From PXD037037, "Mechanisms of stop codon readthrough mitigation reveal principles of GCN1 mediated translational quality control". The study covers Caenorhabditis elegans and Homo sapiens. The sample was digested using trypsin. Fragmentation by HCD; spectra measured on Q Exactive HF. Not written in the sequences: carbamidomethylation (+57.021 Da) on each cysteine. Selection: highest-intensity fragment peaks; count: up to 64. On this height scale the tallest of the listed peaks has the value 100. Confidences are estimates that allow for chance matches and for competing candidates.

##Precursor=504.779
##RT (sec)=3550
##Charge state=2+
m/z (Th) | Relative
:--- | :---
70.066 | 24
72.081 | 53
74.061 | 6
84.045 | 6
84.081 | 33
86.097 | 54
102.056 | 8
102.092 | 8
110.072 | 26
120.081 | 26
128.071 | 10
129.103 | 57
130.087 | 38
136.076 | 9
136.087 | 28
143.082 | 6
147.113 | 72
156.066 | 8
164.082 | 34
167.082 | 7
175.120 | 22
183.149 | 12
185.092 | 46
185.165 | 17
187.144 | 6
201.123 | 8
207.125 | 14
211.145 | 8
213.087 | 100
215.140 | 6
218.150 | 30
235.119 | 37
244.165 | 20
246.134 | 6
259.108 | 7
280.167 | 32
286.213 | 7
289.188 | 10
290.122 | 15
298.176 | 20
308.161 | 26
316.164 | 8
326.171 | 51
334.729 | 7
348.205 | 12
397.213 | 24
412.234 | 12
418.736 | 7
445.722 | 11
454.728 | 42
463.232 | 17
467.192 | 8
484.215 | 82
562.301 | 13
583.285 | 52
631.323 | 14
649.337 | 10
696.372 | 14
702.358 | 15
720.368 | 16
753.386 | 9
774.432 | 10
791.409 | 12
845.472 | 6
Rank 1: [+26.0157]-HAIDVSAAAK (more likely than not)
Neutral mass: 1007.543 Da
Fragment annotation:
m/z 72.081: imm. V
m/z 84.081: imm. K-NH3
m/z 86.097: imm. L/I
m/z 110.072: imm. H
m/z 129.103: y1-H2O
m/z 130.087: y1-NH3
m/z 136.087: a1
m/z 147.113: y1
m/z 164.082: b1
m/z 201.123: y2-NH3
m/z 207.125: a2
m/z 218.150: y2
m/z 235.119: b2
m/z 289.188: y3
m/z 316.164: b6-H2O++
m/z 348.205: b3
m/z 463.232: b4
m/z 562.301: b5
m/z 631.323: b6-H2O
m/z 649.337: b6
m/z 702.358: b7-H2O
m/z 720.368: b7
m/z 774.432: y8
m/z 791.409: b8
m/z 845.472: y9